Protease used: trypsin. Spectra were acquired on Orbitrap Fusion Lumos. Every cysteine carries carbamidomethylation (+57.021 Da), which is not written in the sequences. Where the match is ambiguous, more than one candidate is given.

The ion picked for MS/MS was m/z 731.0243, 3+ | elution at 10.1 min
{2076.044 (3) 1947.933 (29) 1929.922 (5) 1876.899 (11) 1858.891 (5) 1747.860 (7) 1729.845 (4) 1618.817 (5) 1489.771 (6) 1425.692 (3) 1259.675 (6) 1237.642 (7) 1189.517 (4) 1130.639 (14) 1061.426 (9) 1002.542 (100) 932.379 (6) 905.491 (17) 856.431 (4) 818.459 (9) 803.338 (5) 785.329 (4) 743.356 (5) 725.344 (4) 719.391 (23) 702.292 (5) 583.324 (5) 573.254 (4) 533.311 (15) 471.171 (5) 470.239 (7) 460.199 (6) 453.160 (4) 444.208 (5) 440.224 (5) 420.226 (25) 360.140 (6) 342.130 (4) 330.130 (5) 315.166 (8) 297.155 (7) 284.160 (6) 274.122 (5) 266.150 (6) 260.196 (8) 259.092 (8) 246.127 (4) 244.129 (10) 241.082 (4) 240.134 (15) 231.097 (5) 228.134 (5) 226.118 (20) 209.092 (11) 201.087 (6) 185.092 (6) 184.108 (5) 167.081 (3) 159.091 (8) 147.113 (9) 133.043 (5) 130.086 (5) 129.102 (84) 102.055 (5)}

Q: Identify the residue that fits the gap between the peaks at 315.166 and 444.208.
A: The separation is 129.042, consistent with glutamate (E) at residue mass 129.043.

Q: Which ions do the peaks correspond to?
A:
imm(E)	102.055
y1-H2O	129.102
y1-NH3	130.086
imm(C(cam))	133.043
y1	147.113
imm(W)	159.091
internal PS-H2O	167.081
internal PS	185.092
internal AE	201.087
b2-H2O	226.118
internal ET	231.097
internal EE-H2O	241.082
b2	244.129
internal LC-CO	246.127
internal EE	259.092
y2	260.196
internal PSV-H2O	266.150
internal LC	274.122
internal PSV	284.160
b3-H2O	297.155
b3	315.166
internal AEE	330.130
internal EET-H2O	342.130
internal EET	360.140
y3	420.226
b4	444.208
internal WLC	460.199
internal PSVW	470.239
y4	533.311
b5	573.254
internal PSVWL	583.324
b6	702.292
y5	719.391
precursor-NH3³⁺	725.344
internal PSVWLC	743.356
b7-H2O	785.329
b7	803.338
y6	818.459
y7	905.491
b8	932.379
y8	1002.542
b9	1061.426
y9	1130.639
b10	1189.517
y10	1259.675
y12	1489.771
y13	1618.817
y14-H2O	1729.845
y14	1747.860
y15-H2O	1858.891
y15	1876.899
y16-H2O	1929.922
y16	1947.933
y17	2076.044

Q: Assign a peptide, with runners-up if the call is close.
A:
1. DKAEEETEEKPSVWLCLK 0.99

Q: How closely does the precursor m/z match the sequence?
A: The m/z calculates to 731.0244, so the error is -0.2 ppm.

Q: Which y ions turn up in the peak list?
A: y1, y2, y3, y4, y5, y6, y7, y8, y9, y10, y12, y13, y14, y15, y16 and y17.

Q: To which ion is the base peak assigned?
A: It is y8 at m/z 1002.542: the last 8 residues (PSVWLCLK), charge 1+.